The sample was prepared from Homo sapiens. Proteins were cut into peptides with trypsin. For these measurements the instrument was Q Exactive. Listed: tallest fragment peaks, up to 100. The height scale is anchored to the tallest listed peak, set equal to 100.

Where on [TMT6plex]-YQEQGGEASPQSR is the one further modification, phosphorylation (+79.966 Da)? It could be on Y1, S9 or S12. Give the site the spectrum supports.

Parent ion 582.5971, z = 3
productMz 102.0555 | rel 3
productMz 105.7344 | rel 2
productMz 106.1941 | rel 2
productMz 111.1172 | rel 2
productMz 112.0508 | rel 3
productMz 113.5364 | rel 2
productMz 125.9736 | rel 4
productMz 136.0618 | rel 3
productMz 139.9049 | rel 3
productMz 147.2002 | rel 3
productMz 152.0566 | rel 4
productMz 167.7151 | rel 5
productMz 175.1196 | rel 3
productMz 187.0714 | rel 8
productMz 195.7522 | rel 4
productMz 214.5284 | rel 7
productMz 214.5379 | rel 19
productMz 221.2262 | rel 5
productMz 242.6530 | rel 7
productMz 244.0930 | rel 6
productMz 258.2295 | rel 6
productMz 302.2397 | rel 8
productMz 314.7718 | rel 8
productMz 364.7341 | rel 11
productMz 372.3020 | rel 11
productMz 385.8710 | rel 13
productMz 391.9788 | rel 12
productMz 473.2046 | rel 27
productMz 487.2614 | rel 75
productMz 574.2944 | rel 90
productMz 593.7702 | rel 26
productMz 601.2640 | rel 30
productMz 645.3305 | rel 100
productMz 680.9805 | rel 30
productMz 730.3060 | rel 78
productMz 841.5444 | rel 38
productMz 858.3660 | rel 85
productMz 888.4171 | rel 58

It is Y1, and not S9, that fits y5 at 574.2944, y6 at 645.3305 and b4 at 858.3660. Ion(s) y5 at 574.2944, y6 at 645.3305 and b4 at 858.3660: match for Y1, no match for S12. Modified at Y1: [TMT6plex]-Y[Phospho]QEQGGEASPQSR.

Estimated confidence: 99%
Assignments: {"imm. E": 102.0555, "y1": 175.1196, "int. GE": 187.0714, "int. GGE": 244.0930, "b1": 473.2046, "y4": 487.2614, "y5": 574.2944, "b2": 601.2640, "y6": 645.3305, "b3": 730.3060, "b4": 858.3660, "y9": 888.4171}